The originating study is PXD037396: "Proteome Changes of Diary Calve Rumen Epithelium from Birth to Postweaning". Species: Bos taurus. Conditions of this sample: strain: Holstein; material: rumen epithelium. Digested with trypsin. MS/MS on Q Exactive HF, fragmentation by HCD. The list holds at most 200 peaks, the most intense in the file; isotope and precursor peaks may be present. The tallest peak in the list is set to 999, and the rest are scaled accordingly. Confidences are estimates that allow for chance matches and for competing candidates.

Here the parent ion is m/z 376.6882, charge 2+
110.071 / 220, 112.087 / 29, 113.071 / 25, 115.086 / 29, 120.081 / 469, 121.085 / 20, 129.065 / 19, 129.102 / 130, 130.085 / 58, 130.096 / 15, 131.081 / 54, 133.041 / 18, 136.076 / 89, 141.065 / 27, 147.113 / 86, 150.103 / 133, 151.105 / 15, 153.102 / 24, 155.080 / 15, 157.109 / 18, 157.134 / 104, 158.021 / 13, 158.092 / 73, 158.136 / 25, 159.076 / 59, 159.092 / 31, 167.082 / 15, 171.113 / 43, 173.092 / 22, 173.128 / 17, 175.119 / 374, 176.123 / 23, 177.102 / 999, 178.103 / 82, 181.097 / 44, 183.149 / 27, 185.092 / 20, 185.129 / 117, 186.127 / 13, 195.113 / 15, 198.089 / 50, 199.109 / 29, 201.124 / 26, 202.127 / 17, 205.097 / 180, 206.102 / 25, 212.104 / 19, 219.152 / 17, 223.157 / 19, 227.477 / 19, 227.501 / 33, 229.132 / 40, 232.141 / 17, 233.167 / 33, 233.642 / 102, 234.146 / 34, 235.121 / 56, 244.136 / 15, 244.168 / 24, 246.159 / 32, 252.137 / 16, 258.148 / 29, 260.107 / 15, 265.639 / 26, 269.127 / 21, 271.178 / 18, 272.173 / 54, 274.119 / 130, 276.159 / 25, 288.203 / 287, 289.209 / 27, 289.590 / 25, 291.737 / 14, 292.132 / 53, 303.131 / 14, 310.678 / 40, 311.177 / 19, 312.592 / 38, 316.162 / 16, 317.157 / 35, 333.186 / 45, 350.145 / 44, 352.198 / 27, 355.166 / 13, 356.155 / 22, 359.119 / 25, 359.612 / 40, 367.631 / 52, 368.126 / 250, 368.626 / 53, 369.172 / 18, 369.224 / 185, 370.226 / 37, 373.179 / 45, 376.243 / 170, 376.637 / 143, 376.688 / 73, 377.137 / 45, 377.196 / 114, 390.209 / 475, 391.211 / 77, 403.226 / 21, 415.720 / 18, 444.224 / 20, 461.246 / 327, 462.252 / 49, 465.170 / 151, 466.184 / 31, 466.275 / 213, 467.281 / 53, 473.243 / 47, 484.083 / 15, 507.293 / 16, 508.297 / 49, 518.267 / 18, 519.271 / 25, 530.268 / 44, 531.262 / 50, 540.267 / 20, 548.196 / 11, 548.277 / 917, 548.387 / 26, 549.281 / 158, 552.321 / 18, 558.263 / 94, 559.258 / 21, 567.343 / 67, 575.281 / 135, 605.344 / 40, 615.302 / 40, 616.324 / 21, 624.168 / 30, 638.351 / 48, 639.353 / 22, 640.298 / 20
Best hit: GFSAGSAR
Probability correct: 0.99
Modified residues: none
Chemical formula: C31H49N11O11
Monoisotopic mass: 751.3613 Da
Precursor mass error: +0.7 ppm
Intensity explained: 49%
Cleavages seen: 6 of 7
Neutral mass: 751.362 Da
Residues the ladder does not order: G1-F2
Fragment matches: [(175.119, "y1"), (246.159, "y2"), (333.186, "y3"), (390.209, "y4"), (461.246, "y5"), (548.277, "y6"), (205.097, "b2"), (292.132, "b3"), (157.109, "y1-H2O"), (158.092, "y1-NH3"), (229.132, "y2-NH3"), (316.162, "y3-NH3"), (373.179, "y4-NH3"), (444.224, "y5-NH3"), (530.268, "y6-H2O"), (265.639, "y6-H2O²⁺"), (274.119, "b3-H2O"), (177.102, "a2"), (376.688, "precursor²⁺"), (129.065, "internal-AG"), (131.081, "internal-SA-CO"), (141.065, "internal-SA-H2O"), (159.076, "internal-SA"), (303.131, "internal-SAGS"), (112.087, "immonium R-NH3"), (120.081, "immonium F"), (121.085, "immonium F isotope"), (176.123, "y1 isotope"), (206.102, "b2 isotope"), (391.211, "y4 isotope"), (462.252, "y5 isotope"), (549.281, "y6 isotope")]